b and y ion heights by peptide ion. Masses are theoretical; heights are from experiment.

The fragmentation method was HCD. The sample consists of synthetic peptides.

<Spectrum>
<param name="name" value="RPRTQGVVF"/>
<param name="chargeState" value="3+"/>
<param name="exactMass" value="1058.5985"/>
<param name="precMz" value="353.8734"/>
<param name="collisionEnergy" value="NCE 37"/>
<masses>166.086 205.635 254.161 256.159 265.155 320.188 348.699 398.233 447.767 511.310 639.369 696.390 795.458</masses>
<heights>78 3 5 6 2 15 100 22 1 6 3 13 6</heights>
<ann>"y1" "b3 2+" "b2" "b4 2+" "y2" "b5 2+" "b6 2+" "b7 2+" "b8 2+" "b4" "b5" "b6" "b7"</ann>
</Spectrum>

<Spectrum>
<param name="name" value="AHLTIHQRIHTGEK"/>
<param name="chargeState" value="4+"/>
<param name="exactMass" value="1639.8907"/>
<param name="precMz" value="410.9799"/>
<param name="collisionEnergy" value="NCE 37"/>
<masses>147.113 209.103 276.155 322.187 333.177 337.193 369.200 406.895 420.738 423.235 434.225 479.272 484.767 553.297 571.283 604.344 609.839 660.363 673.378 684.367 968.527 1105.586</masses>
<heights>35 100 5 21 20 4 8 1 3 11 24 5 12 26 6 1 4 5 3 3 7 3</heights>
<ann>"y1" "b2" "y2" "b3" "y3" "b6 2+" "y9 3+" "y10 3+" "y7 2+" "b4" "y4" "b8 2+" "y8 2+" "y9 2+" "y5" "b10 2+" "y10 2+" "y11 2+" "b6" "y6" "y8" "y9"</ann>
</Spectrum>

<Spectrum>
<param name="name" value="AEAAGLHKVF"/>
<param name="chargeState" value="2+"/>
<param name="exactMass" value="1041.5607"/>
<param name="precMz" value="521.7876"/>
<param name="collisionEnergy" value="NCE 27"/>
<masses>166.086 201.087 265.155 272.124 343.161 386.229 389.714 393.250 400.183 421.748 439.248 486.269 513.267 530.309 643.393 650.326 700.414 771.451 778.421 842.488 877.489</masses>
<heights>66 100 23 52 10 20 18 21 7 75 56 20 30 30 6 16 46 39 37 68 11</heights>
<ann>"y1" "b2" "y2" "b3" "b4" "y7 2+" "b8 2+" "y3" "b5" "y8 2+" "b9 2+" "y9 2+" "b6" "y4" "y5" "b7" "y6" "y7" "b8" "y8" "b9"</ann>
</Spectrum>

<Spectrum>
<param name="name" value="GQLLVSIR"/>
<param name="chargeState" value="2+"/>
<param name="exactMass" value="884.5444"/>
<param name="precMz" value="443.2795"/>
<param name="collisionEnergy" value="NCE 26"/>
<masses>186.087 288.203 299.171 350.739 375.235 412.255 474.303 511.324 587.388 700.472</masses>
<heights>85 3 35 3 30 6 71 1 85 100</heights>
<ann>"b2" "y2" "b3" "y6 2+" "y3" "b4" "y4" "b5" "y5" "y6"</ann>
</Spectrum>

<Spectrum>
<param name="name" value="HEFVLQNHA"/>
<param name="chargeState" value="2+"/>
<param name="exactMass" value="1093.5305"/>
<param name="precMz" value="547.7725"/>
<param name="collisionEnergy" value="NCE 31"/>
<masses>227.114 267.109 341.157 414.177 469.215 503.249 513.246 582.299 626.330 681.368 754.388 828.436 868.431 957.479</masses>
<heights>46 100 34 24 12 12 28 26 17 17 18 53 31 40</heights>
<ann>"y2" "b2" "y3" "b3" "y4" "b8 2+" "b4" "y5" "b5" "y6" "b6" "y7" "b7" "y8"</ann>
</Spectrum>

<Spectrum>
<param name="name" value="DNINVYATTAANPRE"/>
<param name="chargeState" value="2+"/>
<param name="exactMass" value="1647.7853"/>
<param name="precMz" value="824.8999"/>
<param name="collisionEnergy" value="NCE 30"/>
<masses>148.060 230.077 343.161 401.214 430.217 457.204 515.257 556.273 586.294 657.331 719.336 758.379 790.373 859.427 891.421 930.464 1093.527 1192.596 1306.639</masses>
<heights>3 67 25 32 1 29 20 39 21 22 4 23 6 42 2 58 100 18 21</heights>
<ann>"y1" "b2" "b3" "y3" "y8 2+" "b4" "y4" "b5" "y5" "y6" "b6" "y7" "b7" "y8" "b8" "y9" "y10" "y11" "y12"</ann>
</Spectrum>

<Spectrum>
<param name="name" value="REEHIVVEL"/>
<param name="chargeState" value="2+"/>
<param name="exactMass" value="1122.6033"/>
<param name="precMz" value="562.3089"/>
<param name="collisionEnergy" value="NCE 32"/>
<masses>132.102 261.145 276.630 286.151 333.172 360.213 382.706 415.194 432.240 496.762 552.253 665.337 764.405 863.473 992.516</masses>
<heights>6 5 28 1 87 3 77 6 21 10 100 43 37 13 4</heights>
<ann>"y1" "y2" "b4 2+" "b2" "b5 2+" "y3" "b6 2+" "b3" "b7 2+" "b8 2+" "b4" "b5" "b6" "b7" "b8"</ann>
</Spectrum>

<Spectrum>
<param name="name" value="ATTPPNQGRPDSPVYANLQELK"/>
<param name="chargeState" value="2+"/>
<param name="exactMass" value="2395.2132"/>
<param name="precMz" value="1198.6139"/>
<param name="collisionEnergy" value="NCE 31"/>
<masses>147.113 260.197 371.193 389.239 517.298 630.382 709.855 710.347 744.425 791.386 815.462 826.905 883.926 923.469 940.469 978.525 1013.521 1020.522 1062.048 1069.019 1112.572 1125.561 1135.549 1174.647 1222.581 1261.679 1418.702 1473.758 1581.766 1652.803 1766.846 1879.930</masses>
<heights>12 29 15 21 28 21 4 9 26 7 21 9 13 24 22 21 9 4 100 12 13 4 75 12 15 35 16 9 19 21 9 12</heights>
<ann>"y1" "y2" "b4" "y3" "y4" "y5" "b14 2+" "b7" "y6" "b15 2+" "y7" "b16 2+" "b17 2+" "b9" "b18 2+" "y8" "y18 2+" "b10" "y19 2+" "b20 2+" "y20 2+" "b21 2+" "b11" "y10" "b12" "y11" "b14" "y13" "b15" "b16" "b17" "b18"</ann>
</Spectrum>

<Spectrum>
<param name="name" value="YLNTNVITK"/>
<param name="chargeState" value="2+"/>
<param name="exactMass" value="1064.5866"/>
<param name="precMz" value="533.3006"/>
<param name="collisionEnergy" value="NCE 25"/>
<masses>147.113 248.160 277.155 361.245 391.198 395.227 451.769 460.313 574.356 675.404 705.357 789.446 902.531</masses>
<heights>3 7 32 4 4 1 3 1 5 13 2 100 13</heights>
<ann>"y1" "y2" "b2" "y3" "b3" "y7 2+" "y8 2+" "y4" "y5" "y6" "b6" "y7" "y8"</ann>
</Spectrum>

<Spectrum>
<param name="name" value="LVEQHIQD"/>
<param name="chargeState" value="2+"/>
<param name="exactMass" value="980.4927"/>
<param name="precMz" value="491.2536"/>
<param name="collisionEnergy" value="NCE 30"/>
<masses>134.045 213.160 262.103 304.164 424.735 512.246 607.320 640.305 720.404 769.348 868.416</masses>
<heights>19 52 9 5 6 30 23 12 11 100 32</heights>
<ann>"y1" "b2" "y2" "b5 2+" "b7 2+" "y4" "b5" "y5" "b6" "y6" "y7"</ann>
</Spectrum>

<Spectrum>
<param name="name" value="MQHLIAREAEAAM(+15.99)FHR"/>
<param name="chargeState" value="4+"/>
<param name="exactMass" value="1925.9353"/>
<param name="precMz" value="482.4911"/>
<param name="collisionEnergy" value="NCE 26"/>
<masses>175.119 230.127 260.106 303.644 312.178 339.163 374.682 393.869 397.165 435.544 459.246 473.238 490.261 510.249 510.933 525.779 556.619 590.301 599.306 606.282 617.293 625.819 652.812 661.338 709.354 734.855 748.356 765.896</masses>
<heights>8 3 17 7 10 4 2 2 11 1 26 9 1 3 17 2 100 13 7 11 4 32 5 18 15 3 2 11</heights>
<ann>"y1" "y3 2+" "b2" "y4 2+" "y2" "y5 2+" "y6 2+" "b10 3+" "b3" "y11 3+" "y3" "y12 3+" "b8 2+" "b4" "y13 3+" "b9 2+" "y14 3+" "b10 2+" "y15 3+" "y4" "y10 2+" "b11 2+" "y11 2+" "b12 2+" "y12 2+" "b13 2+" "y6" "y13 2+"</ann>
</Spectrum>

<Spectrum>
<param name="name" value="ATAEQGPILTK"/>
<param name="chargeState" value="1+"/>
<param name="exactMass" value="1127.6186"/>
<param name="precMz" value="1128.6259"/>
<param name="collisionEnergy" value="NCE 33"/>
<masses>147.113 173.092 244.129 248.160 361.245 373.172 501.230 558.252 571.381 628.403 655.305 756.461 768.389 881.473 885.504 956.541 982.520 1057.589</masses>
<heights>5 9 4 16 28 19 17 28 79 100 4 23 33 14 19 11 7 4</heights>
<ann>"y1" "b2" "b3" "y2" "y3" "b4" "b5" "b6" "y5" "y6" "b7" "y7" "b8" "b9" "y8" "y9" "b10" "y10"</ann>
</Spectrum>

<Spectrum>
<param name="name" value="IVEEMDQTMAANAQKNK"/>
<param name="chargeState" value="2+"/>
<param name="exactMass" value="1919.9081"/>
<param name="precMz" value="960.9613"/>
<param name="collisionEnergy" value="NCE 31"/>
<masses>213.160 261.156 389.251 471.245 588.346 702.389 717.312 725.842 773.426 790.364 844.464 854.885 904.419 975.504 1076.552 1204.610 1319.637 1404.613</masses>
<heights>50 25 17 33 17 17 17 17 58 50 75 100 50 50 67 58 83 17</heights>
<ann>"b2" "y2" "y3" "b4" "y5" "y6" "b6" "y13 2+" "y7" "y14 2+" "y8" "y15 2+" "y16 2+" "y9" "y10" "y11" "y12" "b13"</ann>
</Spectrum>

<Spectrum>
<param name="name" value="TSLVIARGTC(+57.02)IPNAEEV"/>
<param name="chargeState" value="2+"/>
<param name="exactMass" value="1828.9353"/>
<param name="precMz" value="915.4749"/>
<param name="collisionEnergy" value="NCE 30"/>
<masses>118.086 189.087 247.129 302.171 376.171 401.239 447.209 514.324 530.284 658.304 727.893 741.462 771.388 899.531 1059.562 1172.646 1245.589 1316.626 1383.741 1429.710 1454.778 1583.821</masses>
<heights>2 1 4 10 2 7 2 2 1 52 9 7 5 6 11 100 2 6 8 4 7 5</heights>
<ann>"y1" "b2" "y2" "b3" "y3" "b4" "y4" "b5" "b10 2+" "y6" "b14 2+" "b7" "y7" "b9" "b10" "b11" "y11" "y12" "b13" "y13" "b14" "b15"</ann>
</Spectrum>